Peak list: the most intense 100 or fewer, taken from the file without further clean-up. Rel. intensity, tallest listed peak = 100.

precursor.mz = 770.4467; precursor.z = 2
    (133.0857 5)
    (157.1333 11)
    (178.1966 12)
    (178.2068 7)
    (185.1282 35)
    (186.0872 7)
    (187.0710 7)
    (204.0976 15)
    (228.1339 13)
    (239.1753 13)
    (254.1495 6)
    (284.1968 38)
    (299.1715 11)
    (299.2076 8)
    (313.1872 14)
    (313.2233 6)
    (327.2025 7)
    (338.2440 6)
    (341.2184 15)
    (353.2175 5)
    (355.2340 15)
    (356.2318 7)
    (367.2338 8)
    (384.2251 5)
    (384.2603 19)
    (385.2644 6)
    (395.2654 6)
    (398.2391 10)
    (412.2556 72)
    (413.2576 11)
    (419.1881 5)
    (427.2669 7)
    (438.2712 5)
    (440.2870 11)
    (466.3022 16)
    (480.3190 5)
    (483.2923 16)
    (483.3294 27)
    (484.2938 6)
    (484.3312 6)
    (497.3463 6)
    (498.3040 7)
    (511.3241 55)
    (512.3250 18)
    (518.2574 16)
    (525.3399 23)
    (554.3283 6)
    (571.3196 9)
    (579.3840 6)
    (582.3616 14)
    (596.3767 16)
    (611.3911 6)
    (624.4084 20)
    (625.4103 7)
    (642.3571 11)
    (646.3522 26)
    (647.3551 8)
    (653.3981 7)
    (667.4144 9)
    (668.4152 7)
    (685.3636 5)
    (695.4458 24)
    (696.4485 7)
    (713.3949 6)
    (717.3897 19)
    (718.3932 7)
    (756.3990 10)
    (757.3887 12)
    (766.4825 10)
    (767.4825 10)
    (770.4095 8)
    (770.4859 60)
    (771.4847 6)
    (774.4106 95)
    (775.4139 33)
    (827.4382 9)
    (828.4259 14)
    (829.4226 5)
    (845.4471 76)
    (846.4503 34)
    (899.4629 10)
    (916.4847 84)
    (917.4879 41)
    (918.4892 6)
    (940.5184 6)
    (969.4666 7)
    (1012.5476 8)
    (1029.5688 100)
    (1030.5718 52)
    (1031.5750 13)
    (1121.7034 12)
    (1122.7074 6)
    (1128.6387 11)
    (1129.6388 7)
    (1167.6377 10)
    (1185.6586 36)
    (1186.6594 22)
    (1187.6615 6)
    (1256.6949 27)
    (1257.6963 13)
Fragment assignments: y2 +NA at 204.0976 | y5 +GSA at 419.1881 | y6 +V at 518.2574 | y7 +K at 646.3522 | y8 +A at 717.3897 | y9 +G at 774.4106 | y10 +A at 845.4471 | y11 +A at 916.4847 | y12 +I at 1029.5688 | y13 +V at 1128.6387 | y14 +G at 1185.6586 | y15 +A at 1256.6949 | b2 +AL at 185.1282 | b3 +V at 284.1968 | b4 +A at 355.2340 | b5 +G at 412.2556 | b6 +V at 511.3241 | b7 +I at 624.4084 | b8 +A at 695.4458 | b9 +A at 766.4825 | b13 at 1121.7034 | y2-H2O at 186.0872 | y2-NH3 at 187.0710 | y9-H2O at 756.3990 | y9-NH3 at 757.3887 | y10-H2O at 827.4382 | y10-NH3 at 828.4259 | y11-NH3 at 899.4629 | y12-NH3 at 1012.5476 | y14-H2O at 1167.6377 | a2 at 157.1333 | a5 at 384.2603 | a6 at 483.3294 | int VAG at 228.1339 | int AKV at 299.2076 | int IAAG at 313.1872 | int VAGV at 327.2025 | int LVAG at 341.2184 | int GAKV at 356.2318 | a5 13C at 385.2644 | b5 13C at 413.2576 | a6 13C at 484.3312 | b6 13C at 512.3250 | b7 13C at 625.4103 | y7 13C at 647.3551 | b8 13C at 696.4485 | y8 13C at 718.3932 | b9 13C at 767.4825 | y9 13C at 775.4139 | y10-NH3 13C at 829.4226 | y10 13C at 846.4503 | y11 13C at 917.4879 | y11 13C2 at 918.4892 | y12 13C at 1030.5718 | y12 13C2 at 1031.5750 | b13 13C at 1122.7074 | y13 13C at 1129.6388 | y14 13C at 1186.6594 | y14 13C2 at 1187.6615 | y15 13C at 1257.6963
Assignment: ALVAGVIAAGAKVGSANA [0.75]; ALVAGVLAAGAKVGSANA [0.20]
These differ only by I and L, which have the same mass.
Measured neutral mass: 1538.879 Da

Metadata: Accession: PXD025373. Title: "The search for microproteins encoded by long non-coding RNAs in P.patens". Origin (species): Physcomitrium patens. Experimental condition: material: gametophore; extract: endogenous peptides. The experiment did not involve protease digestion of the sample. Spectra were acquired by HCD fragmentation; the instrument was Q Exactive HF.